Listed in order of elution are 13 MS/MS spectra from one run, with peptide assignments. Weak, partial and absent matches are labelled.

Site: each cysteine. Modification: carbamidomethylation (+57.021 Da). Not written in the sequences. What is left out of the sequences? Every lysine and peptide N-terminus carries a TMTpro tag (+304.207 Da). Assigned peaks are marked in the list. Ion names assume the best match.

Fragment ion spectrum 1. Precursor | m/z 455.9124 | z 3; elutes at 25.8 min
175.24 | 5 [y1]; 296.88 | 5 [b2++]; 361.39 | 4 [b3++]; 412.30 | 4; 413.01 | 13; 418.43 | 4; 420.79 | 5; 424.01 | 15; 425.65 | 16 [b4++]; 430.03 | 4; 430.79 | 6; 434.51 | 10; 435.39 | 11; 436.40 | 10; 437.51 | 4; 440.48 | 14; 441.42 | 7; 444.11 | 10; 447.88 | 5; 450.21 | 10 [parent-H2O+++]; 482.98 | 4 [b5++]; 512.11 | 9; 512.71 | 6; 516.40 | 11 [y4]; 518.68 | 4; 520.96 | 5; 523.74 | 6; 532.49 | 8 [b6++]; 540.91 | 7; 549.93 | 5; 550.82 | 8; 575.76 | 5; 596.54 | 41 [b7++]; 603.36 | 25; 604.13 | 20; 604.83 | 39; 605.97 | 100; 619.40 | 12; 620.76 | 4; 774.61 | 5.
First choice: MREENVQR [98%]

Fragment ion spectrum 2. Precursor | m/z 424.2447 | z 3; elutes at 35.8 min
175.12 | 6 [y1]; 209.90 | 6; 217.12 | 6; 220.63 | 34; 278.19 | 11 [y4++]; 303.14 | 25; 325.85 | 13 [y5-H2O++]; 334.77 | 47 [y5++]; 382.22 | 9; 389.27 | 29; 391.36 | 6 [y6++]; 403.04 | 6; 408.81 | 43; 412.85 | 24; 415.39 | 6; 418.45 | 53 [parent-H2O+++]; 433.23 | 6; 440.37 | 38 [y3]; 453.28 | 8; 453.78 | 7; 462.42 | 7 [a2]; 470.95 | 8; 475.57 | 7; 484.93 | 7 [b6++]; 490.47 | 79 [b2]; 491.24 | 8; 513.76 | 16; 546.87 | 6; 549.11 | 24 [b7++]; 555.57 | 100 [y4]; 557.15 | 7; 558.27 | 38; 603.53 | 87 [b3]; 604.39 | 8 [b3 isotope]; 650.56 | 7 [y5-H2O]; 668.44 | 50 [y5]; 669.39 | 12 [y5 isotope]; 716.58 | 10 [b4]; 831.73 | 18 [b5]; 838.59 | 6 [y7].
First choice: QGLLDHQR [99%]

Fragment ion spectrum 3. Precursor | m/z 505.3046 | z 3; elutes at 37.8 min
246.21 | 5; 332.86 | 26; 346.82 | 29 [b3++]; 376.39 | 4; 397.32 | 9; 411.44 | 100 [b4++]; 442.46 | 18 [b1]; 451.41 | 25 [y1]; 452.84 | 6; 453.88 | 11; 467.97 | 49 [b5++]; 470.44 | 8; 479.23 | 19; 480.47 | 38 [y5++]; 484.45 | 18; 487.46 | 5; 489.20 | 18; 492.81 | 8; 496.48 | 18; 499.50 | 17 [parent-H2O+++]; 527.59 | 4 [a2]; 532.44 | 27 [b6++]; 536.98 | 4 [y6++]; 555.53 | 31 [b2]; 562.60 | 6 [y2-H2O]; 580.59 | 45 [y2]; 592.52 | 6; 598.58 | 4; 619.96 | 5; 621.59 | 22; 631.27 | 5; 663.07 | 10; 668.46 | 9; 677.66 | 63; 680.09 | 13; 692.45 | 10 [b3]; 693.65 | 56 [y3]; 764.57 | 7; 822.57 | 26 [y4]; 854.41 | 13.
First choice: HIHELEK [99%]

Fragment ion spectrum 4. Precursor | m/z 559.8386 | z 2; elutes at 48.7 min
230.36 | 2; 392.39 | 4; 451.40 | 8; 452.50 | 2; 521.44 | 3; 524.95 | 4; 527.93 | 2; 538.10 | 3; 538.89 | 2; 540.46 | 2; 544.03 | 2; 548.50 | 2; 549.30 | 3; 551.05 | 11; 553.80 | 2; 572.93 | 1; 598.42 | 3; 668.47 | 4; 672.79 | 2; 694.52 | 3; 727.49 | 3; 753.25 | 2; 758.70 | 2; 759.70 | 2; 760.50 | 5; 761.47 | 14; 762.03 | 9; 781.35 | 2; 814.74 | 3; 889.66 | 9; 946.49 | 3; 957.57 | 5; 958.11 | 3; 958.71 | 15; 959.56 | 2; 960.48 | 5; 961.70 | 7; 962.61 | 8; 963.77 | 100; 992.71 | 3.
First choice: unidentified

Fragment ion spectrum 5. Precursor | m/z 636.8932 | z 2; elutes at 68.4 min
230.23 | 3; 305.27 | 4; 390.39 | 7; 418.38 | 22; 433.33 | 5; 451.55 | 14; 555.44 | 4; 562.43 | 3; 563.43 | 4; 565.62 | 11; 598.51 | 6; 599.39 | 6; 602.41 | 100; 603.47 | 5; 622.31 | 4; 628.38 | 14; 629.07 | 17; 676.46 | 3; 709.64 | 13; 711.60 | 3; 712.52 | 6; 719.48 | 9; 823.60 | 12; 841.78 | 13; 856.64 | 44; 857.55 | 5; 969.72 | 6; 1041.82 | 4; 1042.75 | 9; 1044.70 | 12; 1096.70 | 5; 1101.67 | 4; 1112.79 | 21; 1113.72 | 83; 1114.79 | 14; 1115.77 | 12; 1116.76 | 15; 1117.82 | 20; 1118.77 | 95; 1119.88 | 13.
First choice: no confident match

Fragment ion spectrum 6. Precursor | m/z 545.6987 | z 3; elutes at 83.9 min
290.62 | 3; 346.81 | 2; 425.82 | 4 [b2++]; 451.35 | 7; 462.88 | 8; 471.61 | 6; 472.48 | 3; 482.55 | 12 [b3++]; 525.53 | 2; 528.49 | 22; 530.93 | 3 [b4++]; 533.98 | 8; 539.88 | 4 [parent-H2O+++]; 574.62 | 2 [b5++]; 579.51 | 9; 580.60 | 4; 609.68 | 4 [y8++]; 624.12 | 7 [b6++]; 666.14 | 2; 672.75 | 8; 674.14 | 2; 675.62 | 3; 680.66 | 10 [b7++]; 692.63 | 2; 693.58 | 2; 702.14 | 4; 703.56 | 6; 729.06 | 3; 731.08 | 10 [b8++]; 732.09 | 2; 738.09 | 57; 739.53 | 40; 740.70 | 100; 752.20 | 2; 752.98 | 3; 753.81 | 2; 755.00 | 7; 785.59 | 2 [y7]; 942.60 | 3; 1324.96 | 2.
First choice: LKLPSVLTR [90%]

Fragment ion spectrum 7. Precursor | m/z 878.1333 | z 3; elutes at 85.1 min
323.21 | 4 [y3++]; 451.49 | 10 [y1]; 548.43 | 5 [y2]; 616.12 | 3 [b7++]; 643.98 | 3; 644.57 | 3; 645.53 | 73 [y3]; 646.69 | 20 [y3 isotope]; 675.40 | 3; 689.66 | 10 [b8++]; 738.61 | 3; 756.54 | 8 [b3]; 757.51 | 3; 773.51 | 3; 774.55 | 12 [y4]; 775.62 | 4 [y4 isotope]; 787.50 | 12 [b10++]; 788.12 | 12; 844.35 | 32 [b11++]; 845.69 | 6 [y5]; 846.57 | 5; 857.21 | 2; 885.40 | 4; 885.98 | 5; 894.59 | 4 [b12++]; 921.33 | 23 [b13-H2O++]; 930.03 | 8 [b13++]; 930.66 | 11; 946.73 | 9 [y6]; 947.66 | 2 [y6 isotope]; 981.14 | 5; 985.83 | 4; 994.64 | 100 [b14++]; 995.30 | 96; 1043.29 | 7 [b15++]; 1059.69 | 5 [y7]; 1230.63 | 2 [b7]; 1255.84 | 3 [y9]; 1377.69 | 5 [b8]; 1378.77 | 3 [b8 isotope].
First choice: QWHQEGCFPVLTAEPPK [99%]

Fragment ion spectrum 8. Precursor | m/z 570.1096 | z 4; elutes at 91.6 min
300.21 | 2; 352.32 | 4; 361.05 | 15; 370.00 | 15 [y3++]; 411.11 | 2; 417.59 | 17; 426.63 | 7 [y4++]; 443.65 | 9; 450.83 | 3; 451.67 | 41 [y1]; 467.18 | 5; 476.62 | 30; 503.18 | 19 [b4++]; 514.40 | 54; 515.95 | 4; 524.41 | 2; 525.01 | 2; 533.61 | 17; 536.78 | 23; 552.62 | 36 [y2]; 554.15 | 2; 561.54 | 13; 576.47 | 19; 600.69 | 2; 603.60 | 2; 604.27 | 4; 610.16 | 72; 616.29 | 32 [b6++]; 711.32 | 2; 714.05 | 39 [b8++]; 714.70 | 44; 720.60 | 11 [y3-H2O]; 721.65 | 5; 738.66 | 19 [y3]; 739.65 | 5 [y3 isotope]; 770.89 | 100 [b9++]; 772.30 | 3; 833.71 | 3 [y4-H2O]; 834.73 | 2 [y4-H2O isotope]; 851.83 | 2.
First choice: GKPLPEPVLWTK [98%]

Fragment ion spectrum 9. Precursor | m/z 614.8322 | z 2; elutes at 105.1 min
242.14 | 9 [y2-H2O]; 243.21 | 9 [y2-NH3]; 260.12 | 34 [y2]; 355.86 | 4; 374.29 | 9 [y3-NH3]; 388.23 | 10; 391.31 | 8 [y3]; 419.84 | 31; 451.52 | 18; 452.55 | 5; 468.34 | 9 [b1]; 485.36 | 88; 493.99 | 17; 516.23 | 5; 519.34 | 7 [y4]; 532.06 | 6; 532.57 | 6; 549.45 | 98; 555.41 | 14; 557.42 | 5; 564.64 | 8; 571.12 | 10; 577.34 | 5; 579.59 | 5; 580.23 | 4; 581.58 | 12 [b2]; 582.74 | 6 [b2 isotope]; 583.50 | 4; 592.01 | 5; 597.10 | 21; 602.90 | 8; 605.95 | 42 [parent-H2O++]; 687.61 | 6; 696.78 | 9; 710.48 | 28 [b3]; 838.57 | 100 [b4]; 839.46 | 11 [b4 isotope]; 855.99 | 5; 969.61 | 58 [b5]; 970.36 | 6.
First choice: YLEQMQI [99%]

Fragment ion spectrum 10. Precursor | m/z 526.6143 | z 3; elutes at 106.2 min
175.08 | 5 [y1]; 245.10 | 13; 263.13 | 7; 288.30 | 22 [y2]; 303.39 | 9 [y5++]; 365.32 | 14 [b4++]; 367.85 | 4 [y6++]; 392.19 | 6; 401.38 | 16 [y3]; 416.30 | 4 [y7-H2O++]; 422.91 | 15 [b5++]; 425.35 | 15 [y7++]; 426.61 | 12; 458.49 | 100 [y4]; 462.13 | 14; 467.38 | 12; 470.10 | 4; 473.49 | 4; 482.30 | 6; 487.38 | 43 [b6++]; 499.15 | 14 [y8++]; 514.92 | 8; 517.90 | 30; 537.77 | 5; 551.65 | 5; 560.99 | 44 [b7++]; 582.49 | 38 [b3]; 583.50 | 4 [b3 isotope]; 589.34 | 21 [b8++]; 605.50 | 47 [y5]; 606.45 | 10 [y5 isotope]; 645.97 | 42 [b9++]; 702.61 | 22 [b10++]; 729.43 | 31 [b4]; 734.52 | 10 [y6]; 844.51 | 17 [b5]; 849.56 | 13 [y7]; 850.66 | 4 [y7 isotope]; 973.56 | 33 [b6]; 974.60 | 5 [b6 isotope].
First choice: GGYFDEFGIIR [99%]

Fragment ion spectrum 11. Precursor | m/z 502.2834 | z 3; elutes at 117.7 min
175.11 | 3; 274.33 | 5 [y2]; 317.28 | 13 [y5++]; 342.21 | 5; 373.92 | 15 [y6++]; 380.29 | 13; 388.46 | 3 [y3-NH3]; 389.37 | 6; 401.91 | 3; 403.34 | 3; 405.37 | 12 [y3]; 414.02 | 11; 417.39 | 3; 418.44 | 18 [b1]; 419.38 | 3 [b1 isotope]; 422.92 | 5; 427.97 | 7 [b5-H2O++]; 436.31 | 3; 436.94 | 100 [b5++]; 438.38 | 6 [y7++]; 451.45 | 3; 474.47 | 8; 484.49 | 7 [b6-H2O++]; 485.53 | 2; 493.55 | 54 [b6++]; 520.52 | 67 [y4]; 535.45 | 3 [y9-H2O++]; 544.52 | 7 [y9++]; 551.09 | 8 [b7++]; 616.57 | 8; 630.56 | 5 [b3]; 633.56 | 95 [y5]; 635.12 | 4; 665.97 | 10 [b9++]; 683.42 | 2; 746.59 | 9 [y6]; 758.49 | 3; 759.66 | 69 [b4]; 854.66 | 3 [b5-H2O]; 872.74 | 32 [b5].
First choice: IPDEIIDMVR [99%]

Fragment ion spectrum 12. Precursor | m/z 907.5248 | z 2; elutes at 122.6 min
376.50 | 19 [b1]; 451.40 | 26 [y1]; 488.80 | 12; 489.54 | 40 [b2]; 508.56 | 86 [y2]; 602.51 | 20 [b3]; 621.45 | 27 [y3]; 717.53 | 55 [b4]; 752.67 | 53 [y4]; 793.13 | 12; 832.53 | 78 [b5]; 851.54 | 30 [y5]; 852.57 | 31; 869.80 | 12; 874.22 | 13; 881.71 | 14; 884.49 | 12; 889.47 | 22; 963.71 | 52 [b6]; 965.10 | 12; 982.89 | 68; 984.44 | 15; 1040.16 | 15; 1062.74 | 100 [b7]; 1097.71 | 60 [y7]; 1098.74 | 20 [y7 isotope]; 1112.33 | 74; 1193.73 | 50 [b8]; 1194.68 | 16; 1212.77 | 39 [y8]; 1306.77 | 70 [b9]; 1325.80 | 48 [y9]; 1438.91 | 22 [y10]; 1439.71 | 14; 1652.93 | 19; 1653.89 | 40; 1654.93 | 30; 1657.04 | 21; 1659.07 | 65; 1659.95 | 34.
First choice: AILDDMVMLGK [99%]

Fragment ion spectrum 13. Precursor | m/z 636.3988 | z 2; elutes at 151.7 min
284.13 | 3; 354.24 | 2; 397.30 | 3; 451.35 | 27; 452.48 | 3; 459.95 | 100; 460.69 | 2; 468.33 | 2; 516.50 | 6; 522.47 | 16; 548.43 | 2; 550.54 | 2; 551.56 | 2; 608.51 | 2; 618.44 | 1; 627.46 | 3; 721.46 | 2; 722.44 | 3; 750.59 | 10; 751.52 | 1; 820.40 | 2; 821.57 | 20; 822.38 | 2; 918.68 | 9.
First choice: no reliable match

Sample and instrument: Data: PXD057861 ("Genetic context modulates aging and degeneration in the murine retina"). Species: Mus musculus. Experimental condition: material: retina; mixed conditions: nine mouse strains at 4, 12 and 18 months, both sexes, plus pooled carrier channel. The proteins had been digested by trypsin. The instrument was Orbitrap Eclipse, and the fragmentation method was CID. Fragment tolerance: 0.5 m/z.